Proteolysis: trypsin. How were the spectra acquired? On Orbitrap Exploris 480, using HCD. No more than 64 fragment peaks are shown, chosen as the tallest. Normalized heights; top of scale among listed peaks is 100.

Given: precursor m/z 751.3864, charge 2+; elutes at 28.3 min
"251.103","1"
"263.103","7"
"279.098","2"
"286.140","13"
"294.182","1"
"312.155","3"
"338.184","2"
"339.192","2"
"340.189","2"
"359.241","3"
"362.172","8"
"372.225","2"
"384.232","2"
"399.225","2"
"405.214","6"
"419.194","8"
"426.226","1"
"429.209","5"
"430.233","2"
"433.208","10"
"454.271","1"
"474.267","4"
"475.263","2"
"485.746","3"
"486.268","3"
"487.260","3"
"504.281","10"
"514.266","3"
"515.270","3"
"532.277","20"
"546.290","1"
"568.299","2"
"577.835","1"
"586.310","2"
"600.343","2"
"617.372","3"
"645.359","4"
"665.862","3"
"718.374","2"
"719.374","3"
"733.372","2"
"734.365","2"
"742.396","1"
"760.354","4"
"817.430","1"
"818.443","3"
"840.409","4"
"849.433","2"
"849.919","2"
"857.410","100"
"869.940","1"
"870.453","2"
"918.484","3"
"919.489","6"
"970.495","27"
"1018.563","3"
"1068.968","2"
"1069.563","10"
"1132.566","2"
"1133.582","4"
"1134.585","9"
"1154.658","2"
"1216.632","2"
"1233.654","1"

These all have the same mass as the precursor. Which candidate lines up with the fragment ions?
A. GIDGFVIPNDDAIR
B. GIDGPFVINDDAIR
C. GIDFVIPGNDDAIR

Answer: C (GIDFVIPGNDDAIR). Matched fragment ions of the b and y series: 4 for A, 4 for B and 13 for C.

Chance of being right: 99%
What each peak is:
359.241 y3
474.267 y4
760.354 y7
857.410 y8
429.209 y8^2
970.495 y9
485.746 y9^2
1069.563 y10
1216.632 y11
286.140 b3
433.208 b4
532.277 b5
645.359 b6
514.266 b5-18
405.214 a4
504.281 a5
263.103 internal DF
362.172 internal DFV